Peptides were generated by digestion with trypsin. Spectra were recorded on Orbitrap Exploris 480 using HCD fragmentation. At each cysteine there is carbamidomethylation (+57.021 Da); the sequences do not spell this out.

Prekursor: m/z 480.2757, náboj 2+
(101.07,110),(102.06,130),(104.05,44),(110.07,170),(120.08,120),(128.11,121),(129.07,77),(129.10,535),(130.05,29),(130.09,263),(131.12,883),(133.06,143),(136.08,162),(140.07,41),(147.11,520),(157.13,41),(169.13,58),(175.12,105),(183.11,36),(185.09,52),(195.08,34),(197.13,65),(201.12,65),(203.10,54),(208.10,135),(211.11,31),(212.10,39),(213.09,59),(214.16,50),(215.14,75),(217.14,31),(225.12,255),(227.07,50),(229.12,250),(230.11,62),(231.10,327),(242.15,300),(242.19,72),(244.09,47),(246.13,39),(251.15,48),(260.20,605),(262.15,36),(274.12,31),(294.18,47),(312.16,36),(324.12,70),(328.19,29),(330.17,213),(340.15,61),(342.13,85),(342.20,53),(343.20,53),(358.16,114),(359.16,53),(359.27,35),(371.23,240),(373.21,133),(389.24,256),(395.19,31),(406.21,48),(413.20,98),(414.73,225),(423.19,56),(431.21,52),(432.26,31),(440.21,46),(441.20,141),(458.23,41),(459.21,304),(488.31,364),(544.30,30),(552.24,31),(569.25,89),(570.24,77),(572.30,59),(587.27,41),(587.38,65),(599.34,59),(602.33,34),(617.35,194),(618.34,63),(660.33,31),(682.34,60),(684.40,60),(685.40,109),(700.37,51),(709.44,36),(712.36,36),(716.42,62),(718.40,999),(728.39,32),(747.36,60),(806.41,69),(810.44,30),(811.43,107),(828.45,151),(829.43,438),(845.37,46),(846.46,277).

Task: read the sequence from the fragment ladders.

The precursor appears at m/z 480.2757 with charge 2+; its neutral mass is 958.537 Da.

Take water plus a proton (19.018) as the start and read the y series from the C-terminus:
y1 147.11: +128.09 = K
y2 260.20: +113.09 = L/I
y3 389.24: +129.04 = E
y4 488.31: +99.07 = V
y5 617.35: +129.04 = E
y6 718.40: +101.05 = T
y7 846.46: +128.06 = Q
MH+ minus the last y ion: 113.08 = L/I

Reading from the N-terminal end, the b series starts at a proton (1.007):
b2 242.15: +241.14 = tentatively L/I + Q, order unknown
b3 343.20: +101.05 = T

Peptide: IQTEVELK | calculated mass: 958.534 Da. The ladders do not distinguish L from I.

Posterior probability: 0.99
Peak identities: Q immonium (101.07); E immonium (102.06); y1-H2O (129.10); y1-NH3 (130.09); y1 (147.11); internal EV-CO (201.12); internal TE-CO (203.10); internal EV-H2O (211.11); internal QT-H2O (212.10); internal TE-H2O (213.09); a2 (214.16); b2-NH3 (225.12); internal EV (229.12); internal QT (230.11); internal TE (231.10); b2 (242.15); y2-H2O (242.19); y2 (260.20); internal TEV-H2O (312.16); internal TEV (330.17); internal EVE-H2O (340.15); internal VEL (342.20); b3 (343.20); internal EVE (358.16); internal QTE (359.16); y3-H2O (371.23); y3 (389.24); y7-H2O²⁺ (414.73); internal QTEV (458.23); internal TEVE (459.21); y4 (488.31); y5-H2O (599.34); y5 (617.35); b6-H2O (682.34); y6 (718.40); y7-H2O (828.45); y7-NH3 (829.43); y7 (846.46)